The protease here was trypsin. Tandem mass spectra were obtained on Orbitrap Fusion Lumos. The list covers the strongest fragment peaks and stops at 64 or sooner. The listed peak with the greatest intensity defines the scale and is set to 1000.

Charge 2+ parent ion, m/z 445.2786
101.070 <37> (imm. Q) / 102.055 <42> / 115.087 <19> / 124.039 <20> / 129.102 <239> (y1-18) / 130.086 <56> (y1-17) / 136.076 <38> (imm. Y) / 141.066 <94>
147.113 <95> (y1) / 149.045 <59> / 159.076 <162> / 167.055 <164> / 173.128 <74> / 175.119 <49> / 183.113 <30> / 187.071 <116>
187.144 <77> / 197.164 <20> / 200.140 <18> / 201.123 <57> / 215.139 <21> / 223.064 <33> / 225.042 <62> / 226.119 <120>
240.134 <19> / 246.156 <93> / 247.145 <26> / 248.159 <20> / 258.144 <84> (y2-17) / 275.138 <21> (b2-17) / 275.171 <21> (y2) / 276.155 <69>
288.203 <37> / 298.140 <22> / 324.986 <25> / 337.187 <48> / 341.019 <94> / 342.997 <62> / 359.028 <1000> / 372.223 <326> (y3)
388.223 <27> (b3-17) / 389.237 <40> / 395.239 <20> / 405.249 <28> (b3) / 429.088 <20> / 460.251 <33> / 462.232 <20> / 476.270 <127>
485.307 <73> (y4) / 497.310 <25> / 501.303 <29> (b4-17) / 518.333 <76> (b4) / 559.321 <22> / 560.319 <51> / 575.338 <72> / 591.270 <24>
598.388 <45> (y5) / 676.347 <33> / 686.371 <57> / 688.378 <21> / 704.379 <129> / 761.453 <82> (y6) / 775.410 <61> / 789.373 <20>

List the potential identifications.
KYILPQK (99%)
Likely co-fragmented peptide: GEEVSLEK/2 at m/z 445.73, with b2 (187.071), y2 (276.155), y3 (389.237), y4 (476.270), y5 (575.338), y6 (704.379)